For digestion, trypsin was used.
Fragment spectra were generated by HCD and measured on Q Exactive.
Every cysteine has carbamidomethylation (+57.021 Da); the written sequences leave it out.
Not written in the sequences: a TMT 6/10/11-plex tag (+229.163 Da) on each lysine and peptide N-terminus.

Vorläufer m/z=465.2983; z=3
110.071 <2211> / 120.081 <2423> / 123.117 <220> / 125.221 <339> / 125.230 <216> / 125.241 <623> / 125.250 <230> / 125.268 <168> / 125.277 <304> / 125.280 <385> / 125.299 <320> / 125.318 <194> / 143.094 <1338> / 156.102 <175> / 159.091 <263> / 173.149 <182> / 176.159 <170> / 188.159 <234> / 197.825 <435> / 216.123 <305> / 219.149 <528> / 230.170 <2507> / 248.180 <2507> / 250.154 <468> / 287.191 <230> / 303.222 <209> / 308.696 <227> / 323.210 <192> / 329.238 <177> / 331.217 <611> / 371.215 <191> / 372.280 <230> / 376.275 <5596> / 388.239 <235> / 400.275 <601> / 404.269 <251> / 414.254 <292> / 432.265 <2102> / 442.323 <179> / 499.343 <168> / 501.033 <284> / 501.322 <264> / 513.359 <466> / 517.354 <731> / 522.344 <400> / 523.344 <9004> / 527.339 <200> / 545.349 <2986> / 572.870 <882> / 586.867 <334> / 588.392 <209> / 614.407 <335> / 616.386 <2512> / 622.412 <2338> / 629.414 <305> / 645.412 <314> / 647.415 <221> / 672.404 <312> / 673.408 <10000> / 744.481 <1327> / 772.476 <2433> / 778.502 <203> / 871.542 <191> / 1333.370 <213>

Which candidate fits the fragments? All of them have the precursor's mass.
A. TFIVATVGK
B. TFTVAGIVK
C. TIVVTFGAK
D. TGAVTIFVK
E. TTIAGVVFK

Answer: E (TTIAGVVFK). Totals of matched b and y ions: 2 for A, 2 for B, 2 for C, 5 for D and 11 for E.

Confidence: almost certain
Fragment assignments:
120.081,imm(F)
230.170,intact tag
303.222,a1
331.217,b1
376.275,y1
404.269,a2
414.254,b2-H2O
432.265,b2
517.354,a3
523.344,y2
527.339,b3-H2O
545.349,b3
588.392,a4
616.386,b4
622.412,y3
645.412,a5
673.408,b5
744.481,a6
772.476,b6
778.502,y5
871.542,b7